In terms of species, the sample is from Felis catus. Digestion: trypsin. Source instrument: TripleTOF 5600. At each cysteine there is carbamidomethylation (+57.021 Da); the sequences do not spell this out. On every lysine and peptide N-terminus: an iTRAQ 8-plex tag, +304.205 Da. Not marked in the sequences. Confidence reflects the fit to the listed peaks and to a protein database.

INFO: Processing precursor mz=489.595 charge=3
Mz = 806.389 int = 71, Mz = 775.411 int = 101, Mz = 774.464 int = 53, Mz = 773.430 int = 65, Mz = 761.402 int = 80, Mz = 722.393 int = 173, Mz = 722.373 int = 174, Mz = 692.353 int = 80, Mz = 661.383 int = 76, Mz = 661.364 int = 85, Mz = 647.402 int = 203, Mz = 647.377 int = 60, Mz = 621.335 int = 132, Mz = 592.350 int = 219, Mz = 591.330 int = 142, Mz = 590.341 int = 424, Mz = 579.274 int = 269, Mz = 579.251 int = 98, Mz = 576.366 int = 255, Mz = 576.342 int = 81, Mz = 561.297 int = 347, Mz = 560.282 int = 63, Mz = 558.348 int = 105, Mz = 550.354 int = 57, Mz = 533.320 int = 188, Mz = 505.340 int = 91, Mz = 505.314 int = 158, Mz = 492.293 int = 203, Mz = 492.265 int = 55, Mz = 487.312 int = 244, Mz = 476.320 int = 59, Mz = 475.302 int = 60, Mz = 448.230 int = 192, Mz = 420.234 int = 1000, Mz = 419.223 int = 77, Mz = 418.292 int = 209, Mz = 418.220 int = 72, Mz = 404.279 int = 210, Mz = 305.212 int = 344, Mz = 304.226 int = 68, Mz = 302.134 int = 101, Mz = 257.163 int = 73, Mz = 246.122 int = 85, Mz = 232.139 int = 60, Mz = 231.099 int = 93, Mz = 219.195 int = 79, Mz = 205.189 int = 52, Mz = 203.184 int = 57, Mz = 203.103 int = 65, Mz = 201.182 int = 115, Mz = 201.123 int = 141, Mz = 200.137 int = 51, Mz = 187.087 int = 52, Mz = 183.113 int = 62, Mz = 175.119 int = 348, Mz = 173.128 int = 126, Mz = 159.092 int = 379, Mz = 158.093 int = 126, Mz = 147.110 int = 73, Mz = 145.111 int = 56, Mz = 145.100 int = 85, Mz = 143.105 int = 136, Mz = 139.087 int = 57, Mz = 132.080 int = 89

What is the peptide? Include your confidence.
DLQNLMSWR (0.90)

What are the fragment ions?
158.093 is y(1)-NH3; 159.092 is imm W; 175.119 is y(1); 305.212 is intact tag; 420.234 is b(1); 448.230 is y(3); 533.320 is b(2); 579.274 is y(4); 661.383 is b(3); 692.353 is y(5); 775.411 is b(4); 806.389 is y(6)